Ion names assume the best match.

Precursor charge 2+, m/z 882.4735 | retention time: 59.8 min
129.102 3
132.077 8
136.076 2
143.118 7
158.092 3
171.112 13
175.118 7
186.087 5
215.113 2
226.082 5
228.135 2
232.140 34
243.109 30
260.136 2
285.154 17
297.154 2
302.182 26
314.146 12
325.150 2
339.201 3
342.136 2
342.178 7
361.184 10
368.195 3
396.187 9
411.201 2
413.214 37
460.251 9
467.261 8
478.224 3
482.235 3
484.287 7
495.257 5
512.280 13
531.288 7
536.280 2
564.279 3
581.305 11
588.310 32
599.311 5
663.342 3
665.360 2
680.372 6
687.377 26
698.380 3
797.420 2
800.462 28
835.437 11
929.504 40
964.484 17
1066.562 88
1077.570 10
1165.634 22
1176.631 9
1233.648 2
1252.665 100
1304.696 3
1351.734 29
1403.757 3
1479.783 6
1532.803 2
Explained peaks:
  143.118 a2
  158.092 y1-NH3
  171.112 b2
  175.118 y1
  186.087 int. AN
  215.113 y2-NH3
  228.135 int. QV
  232.140 y2
  243.109 int. NQ
  285.154 b3
  314.146 int. ANQ
  342.178 int. NQV
  361.184 y3
  396.187 b4-NH3
  413.214 b4
  460.251 y4
  484.287 a5
  495.257 b5-NH3
  512.280 b5
  531.288 y5
  581.305 b6-H2O
  588.310 y6
  599.311 b6
  680.372 b7-H2O
  687.377 y7
  698.380 b7
  797.420 y15(2+)
  800.462 y8
  835.437 b8
  929.504 y9
  964.484 b9
  1066.562 y10
  1077.570 b10
  1165.634 y11
  1176.631 b11
  1233.648 b12
  1252.665 y12
  1304.696 b13
  1351.734 y13
  1403.757 b14
  1479.783 y14
  1532.803 b15
Leading candidate: VANQVSVHEIVGAVEGR, probability 99%
Mods: none | Calculated mass: 1762.9326 Da | Share of listed intensity explained: 89% | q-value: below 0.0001 | Neutral mass: 1762.932 Da | Residues the ladder does not order: V1-A2

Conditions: Sample from Microbacterium sp. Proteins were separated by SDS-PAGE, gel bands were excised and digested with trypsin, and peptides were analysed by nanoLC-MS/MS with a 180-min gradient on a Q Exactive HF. Experimental condition: strain: HG3. The digest was prepared with trypsin. Spectrometer: Q Exactive HF.